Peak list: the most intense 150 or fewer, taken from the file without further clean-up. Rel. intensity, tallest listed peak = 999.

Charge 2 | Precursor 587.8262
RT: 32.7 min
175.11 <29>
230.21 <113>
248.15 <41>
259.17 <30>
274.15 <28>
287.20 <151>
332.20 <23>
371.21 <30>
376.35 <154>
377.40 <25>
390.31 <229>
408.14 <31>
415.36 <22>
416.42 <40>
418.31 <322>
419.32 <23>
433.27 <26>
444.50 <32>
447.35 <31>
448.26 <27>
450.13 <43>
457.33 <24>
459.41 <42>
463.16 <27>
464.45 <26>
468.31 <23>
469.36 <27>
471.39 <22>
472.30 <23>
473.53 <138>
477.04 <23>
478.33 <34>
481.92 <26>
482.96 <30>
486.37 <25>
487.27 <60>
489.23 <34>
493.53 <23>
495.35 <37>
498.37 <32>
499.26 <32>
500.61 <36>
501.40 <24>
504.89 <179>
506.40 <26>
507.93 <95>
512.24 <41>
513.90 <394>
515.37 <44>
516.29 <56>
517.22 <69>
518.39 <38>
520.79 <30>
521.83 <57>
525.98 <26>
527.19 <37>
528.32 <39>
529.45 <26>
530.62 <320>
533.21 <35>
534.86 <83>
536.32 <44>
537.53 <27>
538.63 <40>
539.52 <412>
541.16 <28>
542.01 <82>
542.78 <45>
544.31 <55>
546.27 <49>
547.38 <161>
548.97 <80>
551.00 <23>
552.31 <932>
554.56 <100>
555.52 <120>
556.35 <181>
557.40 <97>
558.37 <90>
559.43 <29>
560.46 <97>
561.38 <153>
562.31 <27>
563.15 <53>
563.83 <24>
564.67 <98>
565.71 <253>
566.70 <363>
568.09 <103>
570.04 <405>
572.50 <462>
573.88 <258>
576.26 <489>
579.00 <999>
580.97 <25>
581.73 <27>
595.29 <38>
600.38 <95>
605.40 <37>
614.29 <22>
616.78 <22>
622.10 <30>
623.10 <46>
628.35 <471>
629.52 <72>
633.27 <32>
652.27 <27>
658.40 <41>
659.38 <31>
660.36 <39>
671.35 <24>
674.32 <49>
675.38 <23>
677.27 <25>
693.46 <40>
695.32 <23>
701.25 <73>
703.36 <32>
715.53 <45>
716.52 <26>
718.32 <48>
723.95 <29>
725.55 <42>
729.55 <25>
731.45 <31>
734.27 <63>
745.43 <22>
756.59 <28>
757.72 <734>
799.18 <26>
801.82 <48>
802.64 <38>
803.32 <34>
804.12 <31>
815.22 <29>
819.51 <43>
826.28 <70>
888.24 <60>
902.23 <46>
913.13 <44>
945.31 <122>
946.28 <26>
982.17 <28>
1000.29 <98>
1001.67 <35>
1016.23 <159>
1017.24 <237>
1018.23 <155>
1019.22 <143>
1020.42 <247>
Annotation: 175.11 is y1 | 547.38 is y5 | 757.72 is y7 | 287.20 is b1 | 418.31 is b2 | 515.37 is b3 | 628.35 is b4 | 725.55 is b5 | 390.31 is a2 | 579.00 is parent-H2O(2+) | 419.32 is b2+i | 629.52 is b4+i
Shortlist:
1. (tmt)-GMPLPTSSR: very strong, 99%
PTMs: a TMT 6/10/11-plex tag on the N-terminus | Elemental formula: C47[13C]4H88N13[15N]O15S | Backbone bonds with an ion: 6 of 8 | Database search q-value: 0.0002 | Species: Homo sapiens | Neutral mass: 1173.638 Da

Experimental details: Derived from Homo sapiens. The sample: run type: fraction series; material: hiPSC-derived pancreatic endocrine cells and adult pancreatic islets (mixed in TMT pool); extract: basic pH reversed-phase peptide fraction. Proteolytic enzyme: trypsin. Run on Orbitrap Fusion, fragmented with CID. Fragment tolerance: 0.5 m/z.